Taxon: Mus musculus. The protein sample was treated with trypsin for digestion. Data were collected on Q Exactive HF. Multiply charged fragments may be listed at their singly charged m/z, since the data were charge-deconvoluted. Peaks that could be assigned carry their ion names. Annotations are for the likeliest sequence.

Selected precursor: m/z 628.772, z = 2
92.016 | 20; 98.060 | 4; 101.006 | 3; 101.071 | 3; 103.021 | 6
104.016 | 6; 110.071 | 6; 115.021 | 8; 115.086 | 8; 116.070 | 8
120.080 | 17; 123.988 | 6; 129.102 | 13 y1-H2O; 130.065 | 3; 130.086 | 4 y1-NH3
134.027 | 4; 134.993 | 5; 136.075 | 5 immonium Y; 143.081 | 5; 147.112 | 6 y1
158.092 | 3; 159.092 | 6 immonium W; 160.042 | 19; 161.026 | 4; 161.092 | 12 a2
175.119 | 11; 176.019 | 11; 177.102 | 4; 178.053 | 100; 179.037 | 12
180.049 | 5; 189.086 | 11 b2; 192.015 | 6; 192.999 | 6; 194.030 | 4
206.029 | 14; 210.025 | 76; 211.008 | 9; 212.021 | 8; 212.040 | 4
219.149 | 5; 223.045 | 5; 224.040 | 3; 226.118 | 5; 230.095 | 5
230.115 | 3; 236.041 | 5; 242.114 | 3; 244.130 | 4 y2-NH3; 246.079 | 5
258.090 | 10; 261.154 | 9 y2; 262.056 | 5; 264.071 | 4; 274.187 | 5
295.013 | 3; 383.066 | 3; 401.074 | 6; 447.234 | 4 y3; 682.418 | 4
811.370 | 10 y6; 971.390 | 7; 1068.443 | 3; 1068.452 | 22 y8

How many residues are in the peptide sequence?
The peptide has 10 residues.

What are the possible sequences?
1. TSPC(+57.02)SNYWNK (very strong, 99%)

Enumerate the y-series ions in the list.
y1, y2, y3, y6 and y8.

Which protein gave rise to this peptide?
Sperm microtubule inner protein 6 (SPMIP6, Q2MH31), residues 112 to 121.